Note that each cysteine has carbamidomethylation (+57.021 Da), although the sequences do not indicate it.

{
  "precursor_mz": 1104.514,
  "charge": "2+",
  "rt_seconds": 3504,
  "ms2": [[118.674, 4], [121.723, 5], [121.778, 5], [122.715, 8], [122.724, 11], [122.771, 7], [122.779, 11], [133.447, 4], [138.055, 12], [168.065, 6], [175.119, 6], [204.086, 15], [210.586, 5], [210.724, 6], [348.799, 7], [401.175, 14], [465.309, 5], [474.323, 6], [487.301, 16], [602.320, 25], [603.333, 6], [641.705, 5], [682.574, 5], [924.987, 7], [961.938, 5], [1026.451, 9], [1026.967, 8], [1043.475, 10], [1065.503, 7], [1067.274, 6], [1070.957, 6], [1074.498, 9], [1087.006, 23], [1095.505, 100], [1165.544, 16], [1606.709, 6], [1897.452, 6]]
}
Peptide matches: {"REDEERLDEVGYDDVGGVR": "90%"}
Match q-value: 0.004; Neutral mass: 2207.013 Da
Ions assigned: 175.119 (y1) | 401.175 (b3) | 487.301 (y5) | 602.320 (y6) | 961.938 (y17^2) | 1026.451 (y18^2) | 1043.475 (b8) | 1095.505 (p-H2O^2) | 1165.544 (y11) | 1606.709 (b13)

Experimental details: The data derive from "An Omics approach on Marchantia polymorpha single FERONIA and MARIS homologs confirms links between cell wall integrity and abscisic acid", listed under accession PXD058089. Sample from Marchantia polymorpha. enzyme=trypsin. The instrument in this experiment was Q Exactive Plus; ions were fragmented by HCD.